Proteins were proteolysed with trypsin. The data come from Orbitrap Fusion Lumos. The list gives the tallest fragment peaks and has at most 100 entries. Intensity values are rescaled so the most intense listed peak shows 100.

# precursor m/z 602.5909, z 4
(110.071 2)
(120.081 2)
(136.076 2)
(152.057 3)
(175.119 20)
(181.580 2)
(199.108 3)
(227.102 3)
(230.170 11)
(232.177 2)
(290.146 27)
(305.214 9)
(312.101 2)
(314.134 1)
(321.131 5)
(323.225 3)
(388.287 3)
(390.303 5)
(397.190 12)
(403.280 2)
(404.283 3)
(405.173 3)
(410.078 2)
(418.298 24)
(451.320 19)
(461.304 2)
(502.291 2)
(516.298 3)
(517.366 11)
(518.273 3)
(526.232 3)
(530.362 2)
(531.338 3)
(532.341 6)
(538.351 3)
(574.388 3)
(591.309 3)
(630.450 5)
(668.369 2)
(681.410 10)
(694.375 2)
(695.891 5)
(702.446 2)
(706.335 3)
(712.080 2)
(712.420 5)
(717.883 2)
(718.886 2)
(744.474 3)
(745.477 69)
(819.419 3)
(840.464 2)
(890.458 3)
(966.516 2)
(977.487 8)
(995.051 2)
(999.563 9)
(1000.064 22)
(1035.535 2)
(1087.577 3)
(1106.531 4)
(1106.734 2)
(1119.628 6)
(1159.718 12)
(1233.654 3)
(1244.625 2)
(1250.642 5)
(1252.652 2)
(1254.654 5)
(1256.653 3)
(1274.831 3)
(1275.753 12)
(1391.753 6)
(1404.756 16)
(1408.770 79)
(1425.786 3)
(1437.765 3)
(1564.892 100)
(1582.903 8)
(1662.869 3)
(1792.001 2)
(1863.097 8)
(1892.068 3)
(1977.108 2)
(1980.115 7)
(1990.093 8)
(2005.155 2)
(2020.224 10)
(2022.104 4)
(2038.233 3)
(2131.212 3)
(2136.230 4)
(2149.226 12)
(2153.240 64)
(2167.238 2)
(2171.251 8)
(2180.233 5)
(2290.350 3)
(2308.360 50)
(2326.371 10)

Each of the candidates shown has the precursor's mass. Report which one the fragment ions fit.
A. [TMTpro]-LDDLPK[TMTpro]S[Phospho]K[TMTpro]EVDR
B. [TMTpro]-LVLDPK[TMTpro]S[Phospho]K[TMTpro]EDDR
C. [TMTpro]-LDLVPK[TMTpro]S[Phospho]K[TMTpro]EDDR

Candidate B: [TMTpro]-LVLDPK[TMTpro]S[Phospho]K[TMTpro]EDDR. b and y ions matched: 3 for A, 10 for B and 8 for C.

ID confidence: secure, 99%
Annotated peaks:
  175.119 y1
  290.146 y2
  305.214 cleaved tag
  390.303 a1
  405.173 y3
  418.298 b1
  517.366 b2
  518.273 y6-H3PO4^2
  630.450 b3
  745.477 b4
  840.464 y9-H3PO4^2
  966.516 y5
  1035.535 y6-H3PO4
  1274.831 b6
  1564.892 y8-H3PO4
  1662.869 y8
  1892.068 y11-H3PO4
  2020.224 b10-H3PO4